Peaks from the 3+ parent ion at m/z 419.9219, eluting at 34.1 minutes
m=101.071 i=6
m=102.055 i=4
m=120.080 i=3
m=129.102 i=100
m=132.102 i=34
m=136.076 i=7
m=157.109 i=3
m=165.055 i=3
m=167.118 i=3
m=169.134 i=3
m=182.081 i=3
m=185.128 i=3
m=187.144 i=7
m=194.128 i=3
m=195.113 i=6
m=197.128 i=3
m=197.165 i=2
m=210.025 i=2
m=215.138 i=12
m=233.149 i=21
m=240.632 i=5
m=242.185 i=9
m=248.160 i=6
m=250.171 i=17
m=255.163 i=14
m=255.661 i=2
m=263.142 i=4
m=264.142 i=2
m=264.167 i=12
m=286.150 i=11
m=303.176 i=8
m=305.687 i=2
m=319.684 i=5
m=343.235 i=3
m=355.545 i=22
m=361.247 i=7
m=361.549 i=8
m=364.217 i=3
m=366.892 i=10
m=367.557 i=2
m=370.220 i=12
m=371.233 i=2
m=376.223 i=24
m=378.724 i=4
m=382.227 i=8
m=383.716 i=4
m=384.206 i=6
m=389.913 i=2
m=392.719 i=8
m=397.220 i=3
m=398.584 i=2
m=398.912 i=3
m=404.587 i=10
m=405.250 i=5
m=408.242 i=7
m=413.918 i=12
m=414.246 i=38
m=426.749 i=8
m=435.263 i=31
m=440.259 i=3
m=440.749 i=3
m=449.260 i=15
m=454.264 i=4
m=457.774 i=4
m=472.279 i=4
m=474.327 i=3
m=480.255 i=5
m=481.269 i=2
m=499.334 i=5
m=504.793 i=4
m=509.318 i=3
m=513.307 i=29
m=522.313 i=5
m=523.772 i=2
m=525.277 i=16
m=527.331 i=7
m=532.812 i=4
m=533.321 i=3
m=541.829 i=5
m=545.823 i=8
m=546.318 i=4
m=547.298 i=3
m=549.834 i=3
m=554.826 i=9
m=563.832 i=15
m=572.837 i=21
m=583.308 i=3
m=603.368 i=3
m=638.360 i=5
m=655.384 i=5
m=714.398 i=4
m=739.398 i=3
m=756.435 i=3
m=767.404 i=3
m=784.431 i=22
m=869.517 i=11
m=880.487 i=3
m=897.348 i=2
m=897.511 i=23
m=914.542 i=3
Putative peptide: REKLQEIKTL, 0.99
Mods: none
Calculated monoisotopic mass: 1256.7452 Da
Mass error: -1.1 ppm
Backbone bonds with an ion: 8 of 9
Source protein: Antigen peptide transporter 1 (TAP1, Q03518)
Location: 391-400
Organism: Homo sapiens
Residues whose order the peaks leave open: R1-E2
Peak assignments: 414.246 = b3; 132.102 = y1; 513.307 = b8++; 897.511 = b7; 784.431 = b6; 233.149 = y2; 563.832 = b9++; 449.260 = b7++; 255.163 = b4-H2O++; 215.138 = y2-H2O; 413.918 = prec-H2O+++; 264.167 = b4++; 286.150 = b2; 869.517 = a7; 554.826 = b9-H2O++; 242.185 = internal KL; 392.719 = b6++; 361.247 = y3; 527.331 = b4; 384.206 = b6-NH3++; 101.071 = immonium Q; 638.360 = b5-NH3; 319.684 = b5-NH3++; 655.384 = b5; 499.334 = a4; 504.793 = b8-NH3++; 383.716 = b6-H2O++; 714.398 = y6-NH3; 472.279 = internal EIKT; 102.055 = immonium E; 509.318 = b4-H2O; 756.435 = a6; 440.259 = b7-H2O++; 603.368 = y5; 767.404 = b6-NH3; 880.487 = b7-NH3; 343.235 = y3-H2O; 397.220 = b3-NH3; 474.327 = y4; 440.749 = b7-NH3++

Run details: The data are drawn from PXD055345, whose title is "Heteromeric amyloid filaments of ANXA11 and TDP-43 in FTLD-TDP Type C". Source species: Homo sapiens. The sample: material: prefrontal cortex, sarkosyl-insoluble filament extract; clinical group: FTLD-TDP type C; extract: sarkosyl-insoluble, chymotrypsin digest; fraction: 2. The digesting enzyme was chymotrypsin. Mass spectrometer Q Exactive Plus, fragmentation HCD.